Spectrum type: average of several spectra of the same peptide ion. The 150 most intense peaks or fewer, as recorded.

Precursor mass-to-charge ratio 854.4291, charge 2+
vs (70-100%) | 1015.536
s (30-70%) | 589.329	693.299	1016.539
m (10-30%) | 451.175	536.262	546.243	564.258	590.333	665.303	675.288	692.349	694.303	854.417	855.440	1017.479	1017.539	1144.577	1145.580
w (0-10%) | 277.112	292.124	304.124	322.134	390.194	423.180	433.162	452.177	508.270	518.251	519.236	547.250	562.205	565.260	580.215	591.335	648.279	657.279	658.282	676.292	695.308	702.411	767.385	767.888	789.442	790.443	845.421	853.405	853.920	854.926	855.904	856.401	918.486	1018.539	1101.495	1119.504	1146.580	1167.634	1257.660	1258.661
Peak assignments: 589.329 (y5); 702.411 (y6); 789.442 (y7); 918.486 (y8); 1015.536 (y9); 508.270 (y9 2+); 1144.577 (y10); 1257.660 (y11); 767.385 (y13 2+); 322.134 (b3); 451.175 (b4); 564.258 (b5); 693.299 (b6); 1119.504 (b10); 304.124 (b3-H2O); 433.162 (b4-H2O); 546.243 (b5-H2O); 675.288 (b6-H2O); 1101.495 (b10-H2O); 423.180 (a4); 536.262 (a5); 665.303 (a6); 854.417 (precursor 2+); 277.112 (FE internal); 390.194 (FEL internal); 519.236 (FELE internal); 452.177 (b4 isotope); 547.250 (b5-H2O isotope); 565.260 (b5 isotope); 590.333 (y5 isotope); 591.335 (y5 2nd isotope); 676.292 (b6-H2O isotope); 694.303 (b6 isotope); 695.308 (b6 2nd isotope); 767.888 (y13 2+ isotope); 790.443 (y7 isotope); 854.926 (precursor 2+ isotope); 855.440 (precursor 2+ 2nd isotope); 1016.539 (y9 isotope); 1017.539 (y9 2nd isotope); 1018.539 (y9 3rd isotope); 1145.580 (y10 isotope); 1146.580 (y10 2nd isotope); 1258.661 (y11 isotope)
Leading candidate: SSFELEPESLPLMTK, secure
Mods: none
Elemental formula: C76H122N16O26S
Intensity explained: 86%

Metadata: The sample was sourced from Zea mays. Fragmentation: CID.